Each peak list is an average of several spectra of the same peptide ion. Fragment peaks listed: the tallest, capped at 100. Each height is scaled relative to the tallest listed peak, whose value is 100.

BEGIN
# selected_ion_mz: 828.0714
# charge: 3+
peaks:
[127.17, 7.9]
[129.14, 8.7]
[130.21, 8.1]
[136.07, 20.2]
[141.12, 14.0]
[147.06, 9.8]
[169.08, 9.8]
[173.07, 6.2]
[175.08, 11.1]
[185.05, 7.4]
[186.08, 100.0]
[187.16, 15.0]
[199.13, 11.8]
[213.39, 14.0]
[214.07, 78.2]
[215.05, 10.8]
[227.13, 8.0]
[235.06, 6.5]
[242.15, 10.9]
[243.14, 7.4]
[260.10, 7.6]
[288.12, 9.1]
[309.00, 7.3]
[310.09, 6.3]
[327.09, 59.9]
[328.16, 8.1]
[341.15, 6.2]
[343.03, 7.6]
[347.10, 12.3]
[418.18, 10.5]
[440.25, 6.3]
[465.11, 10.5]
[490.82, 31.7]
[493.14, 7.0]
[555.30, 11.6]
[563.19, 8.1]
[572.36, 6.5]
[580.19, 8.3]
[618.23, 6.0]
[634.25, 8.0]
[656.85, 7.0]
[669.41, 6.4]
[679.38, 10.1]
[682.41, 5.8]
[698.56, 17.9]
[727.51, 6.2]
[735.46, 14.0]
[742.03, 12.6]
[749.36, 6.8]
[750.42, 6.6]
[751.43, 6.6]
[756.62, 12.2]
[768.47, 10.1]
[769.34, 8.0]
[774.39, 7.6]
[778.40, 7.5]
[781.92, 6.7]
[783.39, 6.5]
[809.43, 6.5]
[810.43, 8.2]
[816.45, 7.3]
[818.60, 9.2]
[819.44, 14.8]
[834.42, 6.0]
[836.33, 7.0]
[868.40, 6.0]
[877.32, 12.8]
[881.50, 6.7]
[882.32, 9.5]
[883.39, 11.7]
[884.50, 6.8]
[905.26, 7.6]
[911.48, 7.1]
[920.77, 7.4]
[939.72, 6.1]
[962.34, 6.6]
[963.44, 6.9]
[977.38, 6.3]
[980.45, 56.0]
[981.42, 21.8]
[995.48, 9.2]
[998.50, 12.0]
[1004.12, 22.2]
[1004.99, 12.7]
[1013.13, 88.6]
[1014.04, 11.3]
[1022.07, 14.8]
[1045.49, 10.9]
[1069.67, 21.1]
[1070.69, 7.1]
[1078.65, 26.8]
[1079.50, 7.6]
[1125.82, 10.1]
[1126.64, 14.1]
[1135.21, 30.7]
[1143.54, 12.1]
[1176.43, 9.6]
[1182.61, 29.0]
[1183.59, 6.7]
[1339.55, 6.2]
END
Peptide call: NVIIWGN[+0.9840]HSSTQ[+0.9840]YPDVNHATVK
ID confidence: 0.99
Elemental formula: C110H164N30O36; Calculated monoisotopic mass: 2481.1925 Da; Share of listed intensity explained: 42%; Bonds covered: 12 of 21; Residues the ladder does not order: N1-V2, W5-H8, S9-Q12, N17-H18, T20-V21
Fragment ions: imm(Y) at 136.07 | y1 at 147.06 | a2 at 186.08 | b2 at 214.07 | b3-H2O at 309.00 | b3 at 327.09 | y3 at 347.10 | y4 at 418.18 | b4 at 440.25 | y9++ at 490.82 | y5 or b10++ at 555.30 | y10++ at 572.36 | y6 at 669.41 | y7 at 768.47 | y14++ at 774.39 | y8 at 883.39 | y8 isotope at 884.50 | y9-H2O at 962.34 | y9-NH3 at 963.44 | y9 at 980.45 | y9 isotope at 981.42 | y18++ at 1022.07 | y19++ at 1078.65 | y20++ at 1135.21 | y10 at 1143.54 | b12 at 1339.55

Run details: Organism of origin: Zea mays. Peptide fragmentation: HCD. MS2 resolution: low (0.5 m/z tolerance).